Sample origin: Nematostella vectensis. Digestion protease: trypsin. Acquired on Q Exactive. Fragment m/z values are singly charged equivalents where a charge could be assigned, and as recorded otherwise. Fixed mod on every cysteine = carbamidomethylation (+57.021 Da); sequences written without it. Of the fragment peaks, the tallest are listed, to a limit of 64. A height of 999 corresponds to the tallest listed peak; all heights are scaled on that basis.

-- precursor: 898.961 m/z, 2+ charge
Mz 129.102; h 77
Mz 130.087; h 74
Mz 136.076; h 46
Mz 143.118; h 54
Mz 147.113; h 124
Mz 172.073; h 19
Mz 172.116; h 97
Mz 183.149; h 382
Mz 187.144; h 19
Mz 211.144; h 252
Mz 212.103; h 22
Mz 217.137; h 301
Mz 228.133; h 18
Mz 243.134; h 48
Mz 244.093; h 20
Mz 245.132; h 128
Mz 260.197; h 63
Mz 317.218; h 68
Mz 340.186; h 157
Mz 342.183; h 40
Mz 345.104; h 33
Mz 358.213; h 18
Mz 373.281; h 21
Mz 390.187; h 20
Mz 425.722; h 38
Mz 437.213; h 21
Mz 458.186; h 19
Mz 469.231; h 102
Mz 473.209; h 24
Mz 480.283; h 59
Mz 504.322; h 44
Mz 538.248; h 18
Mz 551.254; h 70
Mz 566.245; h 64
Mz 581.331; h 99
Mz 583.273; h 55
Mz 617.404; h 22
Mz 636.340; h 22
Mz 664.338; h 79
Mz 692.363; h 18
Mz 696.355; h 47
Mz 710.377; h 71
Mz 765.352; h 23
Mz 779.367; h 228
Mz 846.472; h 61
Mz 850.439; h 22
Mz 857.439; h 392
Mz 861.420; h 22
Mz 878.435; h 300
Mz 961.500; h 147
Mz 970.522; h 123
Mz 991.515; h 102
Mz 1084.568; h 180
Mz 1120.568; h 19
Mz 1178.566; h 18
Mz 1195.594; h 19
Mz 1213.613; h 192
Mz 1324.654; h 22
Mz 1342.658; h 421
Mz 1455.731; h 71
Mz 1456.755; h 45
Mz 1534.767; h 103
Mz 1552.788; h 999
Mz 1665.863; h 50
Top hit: MLPLEENIFETYGIK
Assignment confidence: 0.99
Close rivals: none
Elemental formula: C83H129N17O25S; Intensity explained: 74%; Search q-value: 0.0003; Protein match: EF-hand domain-containing protein (NEMVEDRAFT_v1g240187, A7RRJ7); Protein positions: 172-186; Protein's organism: Nematostella vectensis; Stretches of unproven order: none
Peaks accounted for:
  129.102 y1-H2O+
  130.087 y1-NH3+
  136.076 Imm-Y
  147.113 y1+
  183.149 internal-LP-CO
  211.144 internal-LP
  217.137 a2+
  228.133 internal-NI
  243.134 internal-LE
  244.093 internal-EN
  245.132 b2+
  260.197 y2+
  317.218 y3+
  340.186 internal-PLE
  342.183 b3+
  469.231 internal-PLEE
  480.283 y4+
  581.331 y5+
  583.273 internal-PLEEN
  692.363 y6-H2O+
  696.355 internal-PLEENI
  710.377 y6+
  857.439 y7+
  970.522 y8+
  1084.568 y9+
  1195.594 y10-H2O+
  1213.613 y10+
  1324.654 y11-H2O+
  1342.658 y11+
  1455.731 y12+
  1534.767 y13-H2O+
  1552.788 y13+
  1665.863 y14+